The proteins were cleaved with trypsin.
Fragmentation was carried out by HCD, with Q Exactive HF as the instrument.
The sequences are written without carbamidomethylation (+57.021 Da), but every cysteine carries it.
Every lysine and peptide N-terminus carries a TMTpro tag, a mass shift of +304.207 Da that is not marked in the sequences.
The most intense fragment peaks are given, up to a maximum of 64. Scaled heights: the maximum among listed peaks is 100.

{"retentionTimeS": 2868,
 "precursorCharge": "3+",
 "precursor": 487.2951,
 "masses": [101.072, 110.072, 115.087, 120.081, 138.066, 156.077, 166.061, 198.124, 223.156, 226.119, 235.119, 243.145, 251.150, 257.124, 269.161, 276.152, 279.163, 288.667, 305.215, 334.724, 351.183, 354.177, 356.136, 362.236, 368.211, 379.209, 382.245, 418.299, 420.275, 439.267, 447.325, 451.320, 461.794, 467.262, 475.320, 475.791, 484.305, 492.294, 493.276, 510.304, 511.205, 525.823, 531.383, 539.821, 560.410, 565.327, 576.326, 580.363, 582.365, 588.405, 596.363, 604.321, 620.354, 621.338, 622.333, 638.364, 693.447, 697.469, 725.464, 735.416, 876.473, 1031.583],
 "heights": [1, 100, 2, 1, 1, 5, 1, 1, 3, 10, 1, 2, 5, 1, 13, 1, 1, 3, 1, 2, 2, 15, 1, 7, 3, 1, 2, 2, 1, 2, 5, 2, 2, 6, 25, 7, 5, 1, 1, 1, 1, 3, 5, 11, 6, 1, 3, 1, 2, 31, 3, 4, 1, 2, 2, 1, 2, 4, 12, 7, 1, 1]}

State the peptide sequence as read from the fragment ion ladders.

The precursor has m/z 487.2951 and charge 3+, which gives a neutral mass of 1458.863 Da.

y series from the C-terminal end, starting value H2O + H+ (19.018):
y2 269.161: +250.143 = a gap (could be H + L/I, in either order)
y3 382.245: +113.084 = L/I
y4 510.304: +128.059 = Q
y5 638.364: +128.060 = Q
y6 735.416: +97.052 = P
What remains between the final y ion and the whole peptide (MH+)? 724.45 = an open gap

The b ladder begins at 1.007 (a proton) and is read from the N-terminus:
b1 362.236: +361.229 = G with the terminal +304.21
b2 475.320: +113.084 = L/I
b3 588.405: +113.085 = L/I
b4 725.464: +137.059 = H

Result: GLLHPQQL{250.143}, incomplete where a mass is shown. Read L as L or I.

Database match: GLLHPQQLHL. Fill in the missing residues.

250.143 Da is HL, whose residues add up to 250.143.
The peptide's calculated mass is 1458.863 Da.

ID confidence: almost certain
Peaks accounted for:
101.07  Imm-Q
110.07  Imm-H
198.12  int PQ-CO
226.12  int PQ
235.12  int HP
251.15  y(2)-H2O
257.12  int QQ
269.16  y(2)
305.22  tag ion
354.18  int PQQ
362.24  b(1)
368.21  y(6)^2
379.21  int QLH
382.25  y(3)
447.33  a(2)
467.26  int PQQL
475.32  b(2)
475.79  b(6)^2
492.29  y(4)-H2O
510.30  y(4)
539.82  b(7)^2
560.41  a(3)
588.41  b(3)
596.36  b(8)^2
604.32  int PQQLH
621.34  y(5)-NH3
638.36  y(5)
697.47  a(4)
725.46  b(4)
735.42  y(6)